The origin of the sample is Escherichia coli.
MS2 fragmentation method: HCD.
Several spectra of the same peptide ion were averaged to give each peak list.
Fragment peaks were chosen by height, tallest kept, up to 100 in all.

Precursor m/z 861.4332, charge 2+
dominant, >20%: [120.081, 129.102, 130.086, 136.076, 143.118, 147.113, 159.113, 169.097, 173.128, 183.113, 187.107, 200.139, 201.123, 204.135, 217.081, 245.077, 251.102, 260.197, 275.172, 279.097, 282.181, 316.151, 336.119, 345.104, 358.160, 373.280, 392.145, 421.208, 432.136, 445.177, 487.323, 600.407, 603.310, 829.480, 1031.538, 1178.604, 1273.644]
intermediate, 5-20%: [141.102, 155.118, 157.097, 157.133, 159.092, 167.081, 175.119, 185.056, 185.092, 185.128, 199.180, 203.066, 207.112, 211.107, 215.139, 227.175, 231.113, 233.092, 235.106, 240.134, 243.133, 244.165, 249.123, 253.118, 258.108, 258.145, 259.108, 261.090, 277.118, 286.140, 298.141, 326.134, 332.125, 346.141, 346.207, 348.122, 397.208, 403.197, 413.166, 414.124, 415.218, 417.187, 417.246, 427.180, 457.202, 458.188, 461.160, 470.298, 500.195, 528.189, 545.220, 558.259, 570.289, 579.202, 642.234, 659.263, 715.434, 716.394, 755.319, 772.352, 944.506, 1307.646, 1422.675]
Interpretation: VSLDEFSDNDLNIIK, probability 99%
Modified residues: none
Molecular formula: C75H120N18O28
Bonds covered: 13 of 14
What each peak is:
147.113 y1
260.197 y2
373.280 y3
487.323 y4
600.407 y5
715.434 y6
829.480 y7
944.506 y8
1031.538 y9
1178.604 y10
1307.646 y11
1422.675 y12
187.107 b2
415.218 b4
129.102 y1-H2O
130.086 y1-NH3
470.298 y4-NH3
169.097 b2-H2O
282.181 b3-H2O
397.208 b4-H2O
159.113 a2
298.141 internal SLD-H2O
316.151 internal SLD
345.104 internal DND
358.160 internal LDE
392.145 internal DEF
432.136 internal SDND
457.202 internal NDLN
458.188 internal DNDL
120.081 F immonium